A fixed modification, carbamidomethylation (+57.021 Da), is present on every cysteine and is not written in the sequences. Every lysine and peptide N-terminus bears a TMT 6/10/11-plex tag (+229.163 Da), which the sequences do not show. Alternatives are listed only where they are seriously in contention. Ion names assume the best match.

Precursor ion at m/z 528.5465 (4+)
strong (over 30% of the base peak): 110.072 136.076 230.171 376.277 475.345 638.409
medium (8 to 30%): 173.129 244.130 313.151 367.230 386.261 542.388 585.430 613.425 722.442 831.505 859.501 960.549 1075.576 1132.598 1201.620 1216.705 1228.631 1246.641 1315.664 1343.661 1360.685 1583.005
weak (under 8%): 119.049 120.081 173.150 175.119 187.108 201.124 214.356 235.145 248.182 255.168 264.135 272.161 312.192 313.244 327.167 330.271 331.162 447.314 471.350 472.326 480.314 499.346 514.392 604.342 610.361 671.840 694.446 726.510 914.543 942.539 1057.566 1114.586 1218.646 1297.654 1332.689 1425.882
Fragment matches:
y1 +K	376.28
y2 +V	475.35
y3 +Y	638.41
b1 +H	367.23
b2 +I	480.31
b4 +EL	722.44
b5 +H	859.50
b6 +T	960.55
b7 +D	1075.58
b8 +G	1132.60
b9 +N	1246.64
b10 +N	1360.69
b6-H2O	942.54
b7-H2O	1057.57
b8-H2O	1114.59
b9-H2O	1228.63
b10-NH3	1343.66
b10-H2O++	671.84
a4	694.45
a5	831.51
a9	1218.65
a10	1332.69
imm. H	110.07
imm. Y	136.08
cleaved tag	230.17
Sequence: HIELHTDGNNIYVK
Reliability: confident, 99%
Runners-up: nothing close
Chemical formula: C89[13C]8H153N23[15N]2O27
Precursor mass error: -0.4 ppm
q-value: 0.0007
From protein: Zinc finger protein 800 (ZNF800, Q2TB10)
Taxon: Homo sapiens
Observed mass: 2110.157 Da
Order taken from the database: E3-L4

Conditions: Origin (species): Homo sapiens. Sample conditions: strain: iPSC line with NKX2-1 GFP and SFTPC tdTomato reporters; material: iPSC-derived alveolar epithelial type 2 cells; genotype: doxycycline-inducible KRAS G12D in AAVS1; extract: whole proteome; tmt mix: doxycycline vs vehicle. The digest was prepared with trypsin. Spectrometer: Q Exactive HF-X. Processing: isotope clusters collapsed and converted to charge 1; other peaks left as measured.